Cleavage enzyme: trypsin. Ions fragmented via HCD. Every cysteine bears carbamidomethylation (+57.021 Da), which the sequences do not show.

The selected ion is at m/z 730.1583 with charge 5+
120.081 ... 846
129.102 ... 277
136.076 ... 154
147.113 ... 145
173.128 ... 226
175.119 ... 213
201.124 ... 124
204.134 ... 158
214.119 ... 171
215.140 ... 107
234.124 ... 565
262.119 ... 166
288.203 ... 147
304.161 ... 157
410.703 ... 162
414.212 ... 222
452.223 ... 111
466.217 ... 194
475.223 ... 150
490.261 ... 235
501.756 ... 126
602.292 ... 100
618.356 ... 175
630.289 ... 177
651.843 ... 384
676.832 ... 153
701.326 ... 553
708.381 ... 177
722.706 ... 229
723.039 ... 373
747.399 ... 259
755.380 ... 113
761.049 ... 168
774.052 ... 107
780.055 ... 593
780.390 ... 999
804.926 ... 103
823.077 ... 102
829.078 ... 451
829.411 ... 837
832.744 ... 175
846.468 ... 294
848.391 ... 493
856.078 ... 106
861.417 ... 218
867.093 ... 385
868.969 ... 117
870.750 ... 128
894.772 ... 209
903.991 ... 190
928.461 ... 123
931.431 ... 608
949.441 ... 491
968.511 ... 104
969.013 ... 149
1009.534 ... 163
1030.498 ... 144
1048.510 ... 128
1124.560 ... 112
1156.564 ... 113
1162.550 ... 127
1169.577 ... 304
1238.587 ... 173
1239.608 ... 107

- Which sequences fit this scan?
  LYHSEAFTVNFGDTEEAKKQINDYVEKGTQGK
Confidence: very strong, 99%

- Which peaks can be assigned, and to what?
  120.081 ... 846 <imm F>
129.102 ... 277 <y(1)-H2O+>
136.076 ... 154 <imm Y>
147.113 ... 145 <y(1)+>
173.128 ... 226 <internal TV-CO>
175.119 ... 213 <unassigned>
201.124 ... 124 <internal TV>
204.134 ... 158 <y(2)+>
214.119 ... 171 <internal VN>
215.140 ... 107 <unassigned>
234.124 ... 565 <internal NF-CO>
262.119 ... 166 <internal NF>
288.203 ... 147 <unassigned>
304.161 ... 157 <unassigned>
410.703 ... 162 <unassigned>
414.212 ... 222 <b(3)+>
452.223 ... 111 <unassigned>
466.217 ... 194 <b(8)-H2O++>
475.223 ... 150 <b(8)++>
490.261 ... 235 <y(5)+>
501.756 ... 126 <unassigned>
602.292 ... 100 <a(5)+>
618.356 ... 175 <y(6)+>
630.289 ... 177 <b(5)+>
651.843 ... 384 <unassigned>
676.832 ... 153 <unassigned>
701.326 ... 553 <b(6)+>
708.381 ... 177 <unassigned>
722.706 ... 229 <y(19)+++>
723.039 ... 373 <y(19)+++ M+1>
747.399 ... 259 <y(7)+>
755.380 ... 113 <unassigned>
761.049 ... 168 <y(20)+++>
774.052 ... 107 <unassigned>
780.055 ... 593 <y(21)+++>
780.390 ... 999 <y(21)+++ M+1>
804.926 ... 103 <unassigned>
823.077 ... 102 <unassigned>
829.078 ... 451 <y(22)+++>
829.411 ... 837 <y(22)+++ M+1>
832.744 ... 175 <unassigned>
846.468 ... 294 <y(8)+>
848.391 ... 493 <b(7)+>
856.078 ... 106 <unassigned>
861.417 ... 218 <unassigned>
867.093 ... 385 <y(23)+++>
868.969 ... 117 <unassigned>
870.750 ... 128 <unassigned>
894.772 ... 209 <unassigned>
903.991 ... 190 <y(16)++>
928.461 ... 123 <unassigned>
931.431 ... 608 <b(8)-H2O+>
949.441 ... 491 <b(8)+>
968.511 ... 104 <y(17)++>
969.013 ... 149 <y(17)++ M+1>
1009.534 ... 163 <y(9)+>
1030.498 ... 144 <b(9)-H2O+>
1048.510 ... 128 <b(9)+>
1124.560 ... 112 <y(10)+>
1156.564 ... 113 <unassigned>
1162.550 ... 127 <b(10)+>
1169.577 ... 304 <y(21)++>
1238.587 ... 173 <unassigned>
1239.608 ... 107 <unassigned>